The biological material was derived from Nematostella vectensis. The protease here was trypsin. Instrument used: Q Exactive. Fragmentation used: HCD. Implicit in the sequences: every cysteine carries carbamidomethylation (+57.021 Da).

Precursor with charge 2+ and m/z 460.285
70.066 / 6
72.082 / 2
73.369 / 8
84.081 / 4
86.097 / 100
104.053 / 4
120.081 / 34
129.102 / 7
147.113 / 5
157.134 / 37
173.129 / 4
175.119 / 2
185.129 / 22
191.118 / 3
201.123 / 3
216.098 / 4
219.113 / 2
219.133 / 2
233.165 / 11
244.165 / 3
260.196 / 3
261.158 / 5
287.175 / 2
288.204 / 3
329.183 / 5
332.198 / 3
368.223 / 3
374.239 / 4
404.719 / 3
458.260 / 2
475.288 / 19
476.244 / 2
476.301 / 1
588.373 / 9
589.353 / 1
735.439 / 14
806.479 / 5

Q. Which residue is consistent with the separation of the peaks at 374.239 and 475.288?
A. The peaks are 101.049 apart, matching threonine (T) with residue mass 101.048.

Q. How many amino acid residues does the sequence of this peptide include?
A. Peptide length = 8 residues.

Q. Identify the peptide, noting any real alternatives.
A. LAFITNLK (prob. 0.99)

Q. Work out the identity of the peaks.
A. imm K-17 at 84.081 | imm L/I at 86.097 | imm F at 120.081 | y1-18 at 129.102 | y1 at 147.113 | a2 at 157.134 | b2 at 185.129 | int AF-28 at 191.118 | int TN at 216.098 | int AF at 219.113 | int FI-28 at 233.165 | y2 at 260.196 | int FI at 261.158 | int ITN at 329.183 | b3 at 332.198 | y6(2+) at 368.223 | y3 at 374.239 | y4-17 at 458.260 | y4 at 475.288 | y5 at 588.373 | y6 at 735.439 | y7 at 806.479

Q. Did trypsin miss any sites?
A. There are none.

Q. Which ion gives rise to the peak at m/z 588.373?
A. Ion y5 is the peak at m/z 588.373: the last 5 residues (ITNLK), charge 1+.

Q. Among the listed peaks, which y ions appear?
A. y1, y2, y3, y4, y5, y6 and y7.